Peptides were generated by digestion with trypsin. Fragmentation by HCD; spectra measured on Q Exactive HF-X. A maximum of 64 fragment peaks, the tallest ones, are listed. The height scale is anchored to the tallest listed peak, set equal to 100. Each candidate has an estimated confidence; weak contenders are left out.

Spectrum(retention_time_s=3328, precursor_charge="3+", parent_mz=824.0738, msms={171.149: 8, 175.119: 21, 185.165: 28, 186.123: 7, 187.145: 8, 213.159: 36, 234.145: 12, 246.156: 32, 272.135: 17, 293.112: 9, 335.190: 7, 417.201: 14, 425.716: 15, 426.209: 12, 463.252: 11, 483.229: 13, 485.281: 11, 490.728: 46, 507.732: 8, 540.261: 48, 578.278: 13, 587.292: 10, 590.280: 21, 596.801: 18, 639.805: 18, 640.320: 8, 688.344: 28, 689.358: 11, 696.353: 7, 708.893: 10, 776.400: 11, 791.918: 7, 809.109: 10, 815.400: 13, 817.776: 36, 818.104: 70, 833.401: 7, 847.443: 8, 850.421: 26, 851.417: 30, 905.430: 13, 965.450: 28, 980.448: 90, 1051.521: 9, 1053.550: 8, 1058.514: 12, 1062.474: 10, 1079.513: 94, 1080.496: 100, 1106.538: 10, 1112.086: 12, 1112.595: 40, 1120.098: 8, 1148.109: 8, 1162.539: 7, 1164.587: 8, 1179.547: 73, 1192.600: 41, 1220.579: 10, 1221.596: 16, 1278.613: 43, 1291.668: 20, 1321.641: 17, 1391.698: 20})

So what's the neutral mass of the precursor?
2469.200 Da; that is (m/z − 1.00728) times 3.

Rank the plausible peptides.
* RDPAFTYEVIVVDDGSKDQTSK [99%]

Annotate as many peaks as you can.
185.165: int. VI-CO; 213.159: int. VI; 234.145: y2; 272.135: b2; 293.112: int. YE; 335.190: y3; 417.201: b7-H2O++; 425.716: y8++; 426.209: b7++; 463.252: y4; 483.229: y9++; 490.728: b8++; 540.261: b9++; 578.278: y5; 587.292: b5; 590.280: y11++; 596.801: b10++; 639.805: y12++; 688.344: b6; 696.353: y13++; 833.401: b7-H2O; 850.421: y8; 965.450: y9; 980.448: b8; 1051.521: y19++; 1062.474: b9-NH3; 1079.513: b9; 1162.539: b21++; 1179.547: y11; 1192.600: b10; 1278.613: y12; 1291.668: b11; 1391.698: y13

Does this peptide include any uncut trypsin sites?
2; cleavage was missed after R1 and K17.

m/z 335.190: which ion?
m/z 335.190, ion y3, the last 3 residues (TSK), charge 1+.

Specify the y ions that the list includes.
y2, y3, y4, y5, y8, y9, y11, y12, y13 and y19.

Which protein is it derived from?
Dolichyl-phosphate beta-glucosyltransferase (ALG5, Q9Y673), residues 97 to 118.